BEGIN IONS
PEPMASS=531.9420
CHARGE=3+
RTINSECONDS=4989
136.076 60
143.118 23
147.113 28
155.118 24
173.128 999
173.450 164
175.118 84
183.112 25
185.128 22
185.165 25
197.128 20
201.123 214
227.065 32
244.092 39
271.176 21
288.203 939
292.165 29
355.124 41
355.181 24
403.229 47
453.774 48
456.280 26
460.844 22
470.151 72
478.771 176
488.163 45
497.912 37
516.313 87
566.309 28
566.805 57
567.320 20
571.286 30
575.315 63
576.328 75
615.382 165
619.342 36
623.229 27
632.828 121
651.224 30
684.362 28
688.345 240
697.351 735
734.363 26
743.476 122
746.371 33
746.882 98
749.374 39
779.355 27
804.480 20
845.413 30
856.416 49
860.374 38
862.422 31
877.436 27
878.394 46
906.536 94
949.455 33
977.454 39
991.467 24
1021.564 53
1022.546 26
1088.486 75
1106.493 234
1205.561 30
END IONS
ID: TVEDQDYKVLDIR
Assignment confidence: 0.99
Not ruled out: nothing close
Mods: none; Intensity explained: 71%; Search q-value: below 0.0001; Observed mass: 1592.804 Da; Stretches of unproven order: none
Marked peaks:
  175.118 y1
  288.203 y2
  403.229 y3
  516.313 y4
  615.382 y5
  743.476 y6
  906.536 y7
  453.774 y7++
  1021.564 y8
  575.315 y9++
  632.828 y10++
  697.351 y11++
  746.882 y12++
  201.123 b2
  271.176 y2-NH3
  566.309 y9-H2O++
  566.805 y9-NH3++
  688.345 y11-H2O++
  183.112 b2-H2O
  173.128 a2
  244.092 int. DQ
  292.165 int. YK
  456.280 int. KVLD
  488.163 int. EDQD
  136.076 immonium Y

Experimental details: Experimental condition: material: cell lysate; treatment: vehicle (DMSO); time: 4 h. Protease: trypsin. These spectra were measured on Orbitrap Fusion.